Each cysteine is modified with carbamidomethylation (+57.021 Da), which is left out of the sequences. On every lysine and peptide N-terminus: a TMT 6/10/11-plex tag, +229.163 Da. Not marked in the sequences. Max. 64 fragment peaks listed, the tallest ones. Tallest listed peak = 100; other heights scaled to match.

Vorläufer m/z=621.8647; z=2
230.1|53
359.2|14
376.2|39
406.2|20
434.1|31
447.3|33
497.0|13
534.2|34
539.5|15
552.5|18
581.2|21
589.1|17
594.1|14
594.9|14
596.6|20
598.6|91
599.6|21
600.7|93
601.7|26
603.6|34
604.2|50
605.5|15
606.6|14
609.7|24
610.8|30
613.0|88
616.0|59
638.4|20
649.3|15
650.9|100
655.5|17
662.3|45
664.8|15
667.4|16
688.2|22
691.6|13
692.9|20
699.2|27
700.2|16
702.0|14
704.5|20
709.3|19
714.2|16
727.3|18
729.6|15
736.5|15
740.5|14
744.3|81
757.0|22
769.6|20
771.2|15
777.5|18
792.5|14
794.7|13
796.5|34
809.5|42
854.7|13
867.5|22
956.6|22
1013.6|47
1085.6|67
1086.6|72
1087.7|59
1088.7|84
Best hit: GFFQSAK, 99%
Mods: only the fixed ones | Theoretical neutral mass: 1241.7174 Da | Precursor error: -2.1 ppm | Cleavages seen: 6 of 6 | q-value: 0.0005 | Observed mass: 1241.715 Da | Order taken from the database: none
Fragment ions: parent-H2O^2 613.0 | y4 662.3 | y5 809.5 | y1 376.2 | y3 534.2 | b5 796.5 | y2 447.3 | b2 434.1 | y6 956.6 | b6 867.5 | b3 581.2 | a2 406.2 | b4 709.3 | y5-NH3 792.5 | y1-NH3 359.2

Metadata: Sample species: Homo sapiens. enzyme=trypsin. MS/MS on Orbitrap Fusion, fragmentation by CID. MS2 resolution: low (0.5 m/z tolerance).